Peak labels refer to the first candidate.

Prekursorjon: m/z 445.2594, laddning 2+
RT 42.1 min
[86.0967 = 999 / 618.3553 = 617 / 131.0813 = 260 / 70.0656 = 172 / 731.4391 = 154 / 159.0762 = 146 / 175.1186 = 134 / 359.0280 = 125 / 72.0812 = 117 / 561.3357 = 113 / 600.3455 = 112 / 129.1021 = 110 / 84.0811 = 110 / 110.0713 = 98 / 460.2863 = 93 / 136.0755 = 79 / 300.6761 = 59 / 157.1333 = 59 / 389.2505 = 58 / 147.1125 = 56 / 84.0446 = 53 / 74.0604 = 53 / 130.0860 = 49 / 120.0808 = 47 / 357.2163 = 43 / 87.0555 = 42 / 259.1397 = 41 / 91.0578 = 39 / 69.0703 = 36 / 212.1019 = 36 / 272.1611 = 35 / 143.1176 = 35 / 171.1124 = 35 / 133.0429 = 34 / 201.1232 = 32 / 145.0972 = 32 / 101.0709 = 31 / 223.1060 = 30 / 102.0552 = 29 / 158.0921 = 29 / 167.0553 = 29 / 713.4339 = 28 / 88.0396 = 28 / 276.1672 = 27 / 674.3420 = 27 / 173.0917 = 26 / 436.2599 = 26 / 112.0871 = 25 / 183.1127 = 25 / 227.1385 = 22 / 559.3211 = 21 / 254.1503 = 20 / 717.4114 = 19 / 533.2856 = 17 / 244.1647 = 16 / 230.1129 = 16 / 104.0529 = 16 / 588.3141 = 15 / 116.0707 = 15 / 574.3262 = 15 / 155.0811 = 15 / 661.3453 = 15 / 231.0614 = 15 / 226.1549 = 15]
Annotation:
mz,ion
175.12,y1 +R
276.17,y2 +T
389.25,y3 +L
460.29,y4 +A
561.34,y5 +T
618.36,y6 +G
731.44,y7 +I
159.08,b2 +SA
272.16,b3 +I
158.09,y1-17
259.14,y2-17
600.35,y6-18
300.68,y6-18(2+)
713.43,y7-18
357.22,y7-18(2+)
254.15,b3-18
131.08,a2
244.16,a3
143.12,internal-IG-28
145.10,internal-TA-28
155.08,internal-TA-18
171.11,internal-IG
173.09,internal-TA
212.10,internal-GTA-18
230.11,internal-GTA
74.06,imm(T)
86.10,imm(L/I)
112.09,imm(R-17)
What it could be:
* SAIGTALTR (confidence 99%)
Modifications: none | Formula: C37H68N12O13 | Error: +1.5 ppm | Share of listed intensity explained: 66% | Cleavages seen: 7 of 8 | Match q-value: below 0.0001 | Organism: Mytilus edulis | Precursor neutral mass: 888.504 Da

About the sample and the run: The sample comes from Mytilus edulis. Sample conditions: material: digestive gland mitochondria; extract: phosphoprotein enrichment; treatment: hypoxia-reoxygenation (10 min anoxia, 15 min reoxygenation). enzyme=trypsin. Acquisition instrument: Q Exactive.